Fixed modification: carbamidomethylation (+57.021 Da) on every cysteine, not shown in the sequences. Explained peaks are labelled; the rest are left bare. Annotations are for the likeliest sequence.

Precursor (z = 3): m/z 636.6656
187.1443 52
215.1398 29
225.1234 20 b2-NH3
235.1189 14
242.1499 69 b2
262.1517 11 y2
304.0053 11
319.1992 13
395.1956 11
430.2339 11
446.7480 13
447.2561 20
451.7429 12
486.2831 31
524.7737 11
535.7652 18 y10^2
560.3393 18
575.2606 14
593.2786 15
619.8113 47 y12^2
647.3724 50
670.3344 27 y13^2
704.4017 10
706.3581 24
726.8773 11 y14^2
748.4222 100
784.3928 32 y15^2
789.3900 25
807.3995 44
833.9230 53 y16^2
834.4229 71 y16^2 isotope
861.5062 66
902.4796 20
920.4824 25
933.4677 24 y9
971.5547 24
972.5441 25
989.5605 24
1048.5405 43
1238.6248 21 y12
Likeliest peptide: LQVDITPAHGEISVGESR - highly likely
Mods: none; Formula: C81H134N24O29; From protein: Neural cell adhesion molecule 1b isoform X1 (ncam1b, A0A8M3B0V3); Protein positions: 20-37; Protein's organism: Danio rerio; Observed mass: 1906.975 Da; Peptide ends: one end was not made by the enzyme

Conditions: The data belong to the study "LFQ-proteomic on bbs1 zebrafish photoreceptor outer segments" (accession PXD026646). Organism(s): Danio rerio. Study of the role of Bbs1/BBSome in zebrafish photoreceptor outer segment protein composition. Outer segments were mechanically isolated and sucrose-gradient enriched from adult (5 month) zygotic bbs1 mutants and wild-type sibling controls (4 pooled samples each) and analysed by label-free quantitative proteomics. Sample details: material: photoreceptor outer segments (retina); genotype: bbs1 knockout; time: adult, 5 months; extract: sucrose gradient enriched outer segments. Proteins were proteolysed with trypsin. The instrument in this experiment was Q Exactive HF; ions were fragmented by HCD.